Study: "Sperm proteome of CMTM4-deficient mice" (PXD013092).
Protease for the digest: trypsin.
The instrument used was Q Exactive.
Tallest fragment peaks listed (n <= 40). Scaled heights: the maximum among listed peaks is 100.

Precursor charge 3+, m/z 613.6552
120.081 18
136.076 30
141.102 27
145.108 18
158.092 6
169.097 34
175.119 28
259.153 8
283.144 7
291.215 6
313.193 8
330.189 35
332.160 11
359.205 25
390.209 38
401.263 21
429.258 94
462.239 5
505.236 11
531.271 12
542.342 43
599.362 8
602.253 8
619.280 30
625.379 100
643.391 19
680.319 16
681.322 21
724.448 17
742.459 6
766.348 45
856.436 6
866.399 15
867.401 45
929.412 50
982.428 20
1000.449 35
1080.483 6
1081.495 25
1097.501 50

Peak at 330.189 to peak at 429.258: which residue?
Gap: 99.069 | Match: valine (V) | Residue mass: 99.068

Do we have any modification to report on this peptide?
Yes - an iTRAQ 4-plex tag on the N-terminus.

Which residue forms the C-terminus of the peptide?
R (arginine).

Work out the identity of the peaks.
120.081 → Imm-F
136.076 → Imm-Y
141.102 → PA-CO internal
145.108 → tag ion
158.092 → y1-NH3
169.097 → PA internal
175.119 → y1
259.153 → b1
330.189 → b2
332.160 → PAY internal
390.209 → y3
401.263 → a3
429.258 → b3
505.236 → y4
542.342 → b4
602.253 → y5-NH3
619.280 → y5
625.379 → b5-H2O
643.391 → b5
724.448 → b6-H2O
742.459 → b6
766.348 → y6
929.412 → y7
1000.449 → y8
1080.483 → y9-NH3
1097.501 → y9

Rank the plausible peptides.
[iTRAQ4plex]-NAVITVPAYFNDSQR [99%]

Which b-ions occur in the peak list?
b1, b2, b3, b4, b5 and b6.

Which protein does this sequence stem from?
Heat shock 70 kDa protein 1-like (Hspa1l, P16627), residues 143 to 157 (other genes whose proteins hold it: 7).

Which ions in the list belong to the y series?
y1, y3, y4, y5, y6, y7, y8 and y9.